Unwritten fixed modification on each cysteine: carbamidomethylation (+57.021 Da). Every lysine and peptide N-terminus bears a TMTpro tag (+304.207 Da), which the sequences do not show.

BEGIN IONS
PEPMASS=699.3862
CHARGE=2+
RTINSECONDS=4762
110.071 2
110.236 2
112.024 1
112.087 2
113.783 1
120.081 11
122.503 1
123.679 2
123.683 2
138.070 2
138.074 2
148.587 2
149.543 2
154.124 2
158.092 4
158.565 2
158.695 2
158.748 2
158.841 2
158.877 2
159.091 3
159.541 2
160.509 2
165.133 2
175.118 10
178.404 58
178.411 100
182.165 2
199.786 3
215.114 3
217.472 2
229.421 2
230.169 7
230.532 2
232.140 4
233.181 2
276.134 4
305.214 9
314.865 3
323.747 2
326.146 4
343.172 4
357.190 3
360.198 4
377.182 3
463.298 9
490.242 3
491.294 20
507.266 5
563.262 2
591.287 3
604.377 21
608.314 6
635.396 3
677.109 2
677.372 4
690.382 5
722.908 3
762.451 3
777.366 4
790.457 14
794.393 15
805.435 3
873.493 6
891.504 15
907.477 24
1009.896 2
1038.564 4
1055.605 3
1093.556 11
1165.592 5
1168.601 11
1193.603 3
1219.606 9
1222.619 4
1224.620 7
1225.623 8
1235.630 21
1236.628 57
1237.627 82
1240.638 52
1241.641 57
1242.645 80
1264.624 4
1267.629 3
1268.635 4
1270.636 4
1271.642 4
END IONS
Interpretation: WLWTFQGR, probability 99%
Mass error: +0.1 ppm
Share of listed intensity explained: 24%
Cleavages seen: 7 of 7
Protein match: Eukaryotic translation initiation factor 3 subunit B (EIF3B, P55884)
Stretches of unproven order: none
What each peak is:
mz,ion
907.477,y7
604.377,b2
491.294,b1
891.504,b4
794.393,y6
790.457,b3
120.081,Imm-F
175.118,y1
305.214,intact tag
463.298,a1
608.314,y5
873.493,b4-H2O
507.266,y4
690.382,prec-H2O++
232.140,y2
343.172,y3-NH3
1038.564,b5
777.366,y6-NH3
360.198,y3
158.092,y1-NH3
591.287,y5-NH3
215.114,y2-NH3
159.091,Imm-W
490.242,y4-NH3
377.182,internal-TFQ
563.262,internal-WTFQ
112.087,Imm-R-NH3

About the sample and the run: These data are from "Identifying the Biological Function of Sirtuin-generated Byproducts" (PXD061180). This one is from Homo sapiens. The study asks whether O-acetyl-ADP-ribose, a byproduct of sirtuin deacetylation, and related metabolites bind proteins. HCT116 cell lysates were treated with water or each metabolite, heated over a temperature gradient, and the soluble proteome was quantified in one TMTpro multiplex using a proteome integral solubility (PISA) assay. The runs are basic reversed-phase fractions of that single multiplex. Sample details: strain: HCT116; material: cell lysate; extract: soluble fraction after 48-58 °C heat gradient; multiplexed treatments: water control, O-acetyl-ADP-ribose, ADP-ribose, nicotinamide, NAD, AMP (1 mM each). Enzyme: trypsin. These are HCD spectra acquired on Orbitrap Fusion Lumos.